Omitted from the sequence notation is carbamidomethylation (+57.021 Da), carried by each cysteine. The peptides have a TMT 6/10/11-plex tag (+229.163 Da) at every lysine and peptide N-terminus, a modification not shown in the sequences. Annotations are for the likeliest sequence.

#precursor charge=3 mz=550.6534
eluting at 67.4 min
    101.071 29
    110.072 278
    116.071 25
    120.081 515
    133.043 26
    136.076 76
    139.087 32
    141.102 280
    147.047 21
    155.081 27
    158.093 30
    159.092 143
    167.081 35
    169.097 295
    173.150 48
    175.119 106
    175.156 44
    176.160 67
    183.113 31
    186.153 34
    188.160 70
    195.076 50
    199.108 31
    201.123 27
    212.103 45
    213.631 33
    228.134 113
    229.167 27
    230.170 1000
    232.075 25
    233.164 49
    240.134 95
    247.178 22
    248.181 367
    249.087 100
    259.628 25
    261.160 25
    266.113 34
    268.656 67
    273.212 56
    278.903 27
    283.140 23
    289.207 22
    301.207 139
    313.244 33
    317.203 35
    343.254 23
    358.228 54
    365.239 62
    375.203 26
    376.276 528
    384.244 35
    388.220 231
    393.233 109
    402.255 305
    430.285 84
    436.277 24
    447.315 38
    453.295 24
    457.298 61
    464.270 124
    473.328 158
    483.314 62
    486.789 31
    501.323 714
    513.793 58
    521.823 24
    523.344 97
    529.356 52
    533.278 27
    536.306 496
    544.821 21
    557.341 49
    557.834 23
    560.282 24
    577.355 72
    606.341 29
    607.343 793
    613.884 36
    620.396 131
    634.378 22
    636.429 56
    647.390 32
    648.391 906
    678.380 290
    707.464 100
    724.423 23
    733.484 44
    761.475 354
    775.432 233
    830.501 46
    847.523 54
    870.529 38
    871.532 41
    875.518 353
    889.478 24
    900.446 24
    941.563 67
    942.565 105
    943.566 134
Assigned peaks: y(1)+ +K at 376.276; y(2)+ +C at 536.306; y(2)++ at 268.656; y(3)+ +A at 607.343; y(4)+ +A at 678.380; y(5)+ +P at 775.432; y(5)++ at 388.220; y(6)+ +N at 889.478; b(1)+ +A at 301.207; b(2)+ +T at 402.255; b(3)+ +V at 501.323; b(4)+ +F at 648.391; b(5)+ +L at 761.475; b(6)+ +N at 875.518; b(2)-H2O+ at 384.244; b(3)-H2O+ at 483.314; a(1)+ at 273.212; a(3)+ at 473.328; a(4)+ at 620.396; a(5)+ at 733.484; a(6)+ at 847.523; int(PA-CO) at 141.102; int(PA) at 169.097; int(TV-H2O) at 183.113; int(TV) at 201.123; int(NP) at 212.103; int(LN) at 228.134; int(AC) at 232.075; int(FL-CO) at 233.164; int(PAA) at 240.134; int(FL) at 261.160; int(NPA) at 283.140; int(FLN) at 375.203; imm F at 120.081; imm C(cam) at 133.043; whole tag at 230.170
Potential peptides:
- ATVFLNPAACK [99%]
PTMs: only the fixed ones; Matched intensity: 70%; Cleavages seen: 10 of 10; Protein match: Acylglycerol kinase, mitochondrial (Agk, Q9ESW4)

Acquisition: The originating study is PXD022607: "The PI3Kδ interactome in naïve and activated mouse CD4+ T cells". The sample was taken from Mus musculus. Experimental condition: material: CD4+ T cell blasts; extract: streptavidin affinity purification; mixed: p110δ-AviTag vs control pull-down, unstimulated vs TCR-stimulated. Digest: trypsin. Spectra were acquired by HCD fragmentation; the instrument was Q Exactive Plus.